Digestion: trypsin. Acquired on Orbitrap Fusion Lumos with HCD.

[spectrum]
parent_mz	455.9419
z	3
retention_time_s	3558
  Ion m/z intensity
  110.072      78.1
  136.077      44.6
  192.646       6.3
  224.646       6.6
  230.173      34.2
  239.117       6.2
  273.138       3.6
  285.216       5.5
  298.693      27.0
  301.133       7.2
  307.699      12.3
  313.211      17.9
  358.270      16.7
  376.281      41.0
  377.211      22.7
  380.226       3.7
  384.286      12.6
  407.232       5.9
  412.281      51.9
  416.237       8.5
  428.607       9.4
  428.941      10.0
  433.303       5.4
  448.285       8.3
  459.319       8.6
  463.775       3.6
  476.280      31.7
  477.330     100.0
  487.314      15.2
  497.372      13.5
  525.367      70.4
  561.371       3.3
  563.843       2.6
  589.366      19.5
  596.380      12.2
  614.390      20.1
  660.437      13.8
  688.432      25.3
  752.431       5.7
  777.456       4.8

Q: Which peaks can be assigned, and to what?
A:
- y1 +K[TMT6plex], 376.281
- y2 +T, 477.330
- y3 +H, 614.390
- y3²⁺, 307.699
- y4 +Y, 777.456
- b1 +[TMT6plex]-M[Oxidation], 377.211
- b2 +V, 476.280
- b3 +L, 589.366
- b4 +Y, 752.431
- y1-H2O, 358.270
- y2-H2O, 459.319
- y3-H2O, 596.380
- y3-H2O²⁺, 298.693
- y4-H2O²⁺, 380.226
- b2-CH4SO, 412.281
- b3-CH4SO, 525.367
- b4-CH4SO, 688.432
- a2, 448.285
- a3, 561.371
- internal HT, 239.117
- internal YH-CO, 273.138
- internal YH, 301.133
- imm(H), 110.072
- imm(Y), 136.077
- intact tag, 230.173

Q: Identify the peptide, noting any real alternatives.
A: [TMT6plex]-M[Oxidation]VLYHTK[TMT6plex]
Confidence: 99%

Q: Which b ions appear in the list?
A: b1, b2, b3 and b4.